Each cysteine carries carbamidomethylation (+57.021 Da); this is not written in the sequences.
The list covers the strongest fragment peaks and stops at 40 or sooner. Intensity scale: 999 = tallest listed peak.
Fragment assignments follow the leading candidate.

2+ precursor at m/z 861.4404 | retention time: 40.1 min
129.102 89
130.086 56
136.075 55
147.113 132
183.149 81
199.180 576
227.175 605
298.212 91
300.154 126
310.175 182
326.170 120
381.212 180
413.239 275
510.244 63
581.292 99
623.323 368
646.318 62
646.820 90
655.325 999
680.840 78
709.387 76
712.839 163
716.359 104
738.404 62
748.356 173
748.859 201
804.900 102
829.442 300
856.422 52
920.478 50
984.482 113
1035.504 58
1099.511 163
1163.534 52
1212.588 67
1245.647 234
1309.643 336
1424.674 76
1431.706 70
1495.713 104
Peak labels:
147.113	y1
310.175	y2
381.212	y3
581.292	y5
709.387	y6
856.422	y7
984.482	y8
1099.511	y9
1212.588	y10
1309.643	y11
655.325	y11++
1424.674	y12
712.839	y12++
1495.713	y13
748.356	y13++
804.900	y14++
227.175	b2
298.212	b3
413.239	b4
738.404	b7
129.102	y1-H2O
130.086	y1-NH3
920.478	y8-CH4SO
1035.504	y9-CH4SO
1245.647	y11-CH4SO
623.323	y11-CH4SO++
646.318	y11-H2O++
680.840	y12-CH4SO++
1431.706	y13-CH4SO
716.359	y13-CH4SO++
199.180	a2
829.442	prec-CH4SO++
300.154	int(LAD)
326.170	int(DPL)
136.075	imm(Y)
646.820	y11-H2O++ M+1
748.859	y13++ M+1
Possible sequences: {"ILADPLDQM(+15.99)KAEAYK": "99%"}
PTMs: oxidation on M9
Monoisotopic mass: 1720.8706 Da
Intensity explained: 97%
Protein match: Reticulon-1 (RTN1, Q16799)
Measured neutral mass: 1720.866 Da
Stretches of unproven order: A11-E12

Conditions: Origin (species): Homo sapiens. Digestion enzyme: trypsin. Which fragmentation method? HCD.